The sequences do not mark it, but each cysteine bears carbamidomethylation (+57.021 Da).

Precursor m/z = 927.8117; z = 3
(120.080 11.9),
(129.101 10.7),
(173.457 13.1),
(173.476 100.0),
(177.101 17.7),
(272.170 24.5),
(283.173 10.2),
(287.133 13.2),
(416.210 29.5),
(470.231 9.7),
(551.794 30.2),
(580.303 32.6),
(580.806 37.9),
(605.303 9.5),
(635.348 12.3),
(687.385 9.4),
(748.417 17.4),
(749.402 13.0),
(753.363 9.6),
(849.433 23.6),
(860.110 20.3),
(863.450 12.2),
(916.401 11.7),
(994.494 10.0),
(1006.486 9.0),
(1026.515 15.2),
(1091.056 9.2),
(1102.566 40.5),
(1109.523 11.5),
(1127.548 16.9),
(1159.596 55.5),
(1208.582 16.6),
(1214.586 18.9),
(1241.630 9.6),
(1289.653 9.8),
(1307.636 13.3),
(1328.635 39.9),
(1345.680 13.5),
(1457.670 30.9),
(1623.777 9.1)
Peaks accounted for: 416.210 -> y4; 849.433 -> y8; 1102.566 -> y11; 551.794 -> y11++; 1159.596 -> y12; 580.303 -> y12++; 1345.680 -> y14; 1091.056 -> y23++; 1109.523 -> b12; 1208.582 -> b13; 1307.636 -> b14; 129.101 -> y1-H2O; 1241.630 -> y13-NH3; 470.231 -> b5-H2O; 1289.653 -> b14-H2O; 753.363 -> b16-H2O++; 177.101 -> a2; 283.173 -> internal-KPG; 120.080 -> imm. F; 580.806 -> y12++ M+1
Assignment: GFPSVLGHEGAGVVESVGPGVTGFKPGDK (fairly high)
Modified residues: none
Calculated mass: 2780.4133 Da
Precursor mass error: -0.0 ppm
Matched intensity: 50%
Cleavages seen: 9 of 28
Precursor neutral mass: 2780.413 Da
Order not fixed by the main ion series: G1-L6, G7-G12, S16-V17, P19-V21, T22-K25, P26-K29

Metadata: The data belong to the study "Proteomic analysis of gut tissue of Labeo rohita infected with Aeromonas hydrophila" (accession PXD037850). The sample originates from Labeo rohita. Recorded for this sample: material: intestine tissue; treatment: vehicle (PBS injection); time: 48 hours post infection. The proteins underwent trypsin digestion. Fragmentation by HCD; spectra measured on Orbitrap Fusion.